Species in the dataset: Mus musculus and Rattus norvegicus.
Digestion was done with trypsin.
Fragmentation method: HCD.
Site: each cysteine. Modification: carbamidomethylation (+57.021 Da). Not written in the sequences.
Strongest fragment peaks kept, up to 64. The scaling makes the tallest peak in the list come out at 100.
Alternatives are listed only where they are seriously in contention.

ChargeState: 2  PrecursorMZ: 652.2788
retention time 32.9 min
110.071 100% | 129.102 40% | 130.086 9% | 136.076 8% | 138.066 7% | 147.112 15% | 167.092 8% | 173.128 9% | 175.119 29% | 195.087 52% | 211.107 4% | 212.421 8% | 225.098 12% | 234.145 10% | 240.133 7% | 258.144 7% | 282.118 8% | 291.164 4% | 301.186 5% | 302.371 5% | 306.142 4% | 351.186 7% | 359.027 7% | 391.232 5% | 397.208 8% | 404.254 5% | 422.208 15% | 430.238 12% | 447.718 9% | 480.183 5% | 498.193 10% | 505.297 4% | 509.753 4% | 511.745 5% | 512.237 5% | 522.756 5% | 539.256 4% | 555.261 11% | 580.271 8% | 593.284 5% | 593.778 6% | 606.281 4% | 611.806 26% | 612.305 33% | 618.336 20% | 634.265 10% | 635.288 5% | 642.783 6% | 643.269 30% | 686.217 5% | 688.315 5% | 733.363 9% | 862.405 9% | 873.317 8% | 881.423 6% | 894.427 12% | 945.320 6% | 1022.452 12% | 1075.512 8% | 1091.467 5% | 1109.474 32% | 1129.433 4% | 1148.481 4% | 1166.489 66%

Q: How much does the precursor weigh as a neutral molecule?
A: Subtract 1.00728 from the m/z and multiply the result by 2: 1302.543 Da.

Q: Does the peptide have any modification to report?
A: None.

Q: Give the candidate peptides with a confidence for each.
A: HGSCEDCVLAR, near certain

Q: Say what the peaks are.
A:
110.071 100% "Imm-H" | 129.102 40% "unknown" | 130.086 9% "unknown" | 136.076 8% "unknown" | 138.066 7% "unknown" | 147.112 15% "unknown" | 167.092 8% "a2" | 173.128 9% "unknown" | 175.119 29% "y1" | 195.087 52% "b2" | 211.107 4% "unknown" | 212.421 8% "unknown" | 225.098 12% "unknown" | 234.145 10% "unknown" | 240.133 7% "unknown" | 258.144 7% "unknown" | 282.118 8% "b3" | 291.164 4% "unknown" | 301.186 5% "unknown" | 302.371 5% "unknown" | 306.142 4% "unknown" | 351.186 7% "unknown" | 359.027 7% "unknown" | 391.232 5% "unknown" | 397.208 8% "unknown" | 404.254 5% "unknown" | 422.208 15% "unknown" | 430.238 12% "unknown" | 447.718 9% "unknown" | 480.183 5% "unknown" | 498.193 10% "unknown" | 505.297 4% "unknown" | 509.753 4% "unknown" | 511.745 5% "unknown" | 512.237 5% "unknown" | 522.756 5% "unknown" | 539.256 4% "unknown" | 555.261 11% "unknown" | 580.271 8% "unknown" | 593.284 5% "unknown" | 593.778 6% "unknown" | 606.281 4% "unknown" | 611.806 26% "unknown" | 612.305 33% "unknown" | 618.336 20% "y5" | 634.265 10% "unknown" | 635.288 5% "unknown" | 642.783 6% "unknown" | 643.269 30% "prec-H2O++" | 686.217 5% "b6" | 688.315 5% "unknown" | 733.363 9% "y6" | 862.405 9% "y7" | 873.317 8% "unknown" | 881.423 6% "unknown" | 894.427 12% "unknown" | 945.320 6% "b8" | 1022.452 12% "unknown" | 1075.512 8% "unknown" | 1091.467 5% "y9-H2O" | 1109.474 32% "y9" | 1129.433 4% "b10" | 1148.481 4% "y10-H2O" | 1166.489 66% "y10"

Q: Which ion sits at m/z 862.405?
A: For m/z 862.405, the assignment is y7: the last 7 residues (EDCVLAR), charge 1+.